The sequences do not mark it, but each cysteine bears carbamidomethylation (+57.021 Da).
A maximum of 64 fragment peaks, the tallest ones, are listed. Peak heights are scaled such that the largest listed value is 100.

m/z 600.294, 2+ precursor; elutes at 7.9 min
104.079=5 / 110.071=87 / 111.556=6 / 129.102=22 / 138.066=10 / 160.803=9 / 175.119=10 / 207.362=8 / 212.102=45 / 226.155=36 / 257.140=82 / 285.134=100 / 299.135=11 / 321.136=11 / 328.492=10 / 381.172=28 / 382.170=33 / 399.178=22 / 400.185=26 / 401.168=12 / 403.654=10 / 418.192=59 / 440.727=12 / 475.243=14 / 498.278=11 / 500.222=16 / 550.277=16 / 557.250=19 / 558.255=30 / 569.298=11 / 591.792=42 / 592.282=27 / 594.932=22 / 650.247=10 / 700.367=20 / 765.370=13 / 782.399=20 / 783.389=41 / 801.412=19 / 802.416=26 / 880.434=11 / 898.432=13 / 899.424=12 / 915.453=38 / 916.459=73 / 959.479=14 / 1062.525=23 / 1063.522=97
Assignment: HFNTGPKPNST
Estimated probability: 0.99
Modified residues: none
Molecular formula: C52H78N16O17
Monoisotopic mass: 1198.5731 Da
Cleavages seen: 7 of 10
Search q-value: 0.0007
From protein: Serine/threonine-protein kinase DCLK1 (DCLK1, O15075)
Location: 668-678
Species: Homo sapiens
Observed mass: 1198.573 Da
Peptide ends: one end was not made by the enzyme
Residues whose order the peaks leave open: P6-K7, N9-T11
Interpreted peaks: 110.071 is immonium H, 212.102 is int(PN), 226.155 is int(PK), 257.140 is a2, 285.134 is b2, 299.135 is int(PNS), 321.136 is y3, 381.172 is b3-H2O, 399.178 is b3, 400.185 is y4-H2O, 401.168 is y4-NH3, 418.192 is y4, 500.222 is b4, 557.250 is b5, 700.367 is y7, 765.370 is b7-NH3, 782.399 is b7, 783.389 is y8-H2O, 801.412 is y8, 898.432 is y9-NH3, 915.453 is y9, 1062.525 is y10

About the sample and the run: This sample is of Homo sapiens origin. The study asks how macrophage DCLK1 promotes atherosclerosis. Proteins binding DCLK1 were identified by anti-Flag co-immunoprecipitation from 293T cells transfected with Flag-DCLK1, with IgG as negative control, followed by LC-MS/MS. Cleavage enzyme: trypsin. The peptide ions were fragmented by HCD; the mass spectrometer was Q Exactive Plus.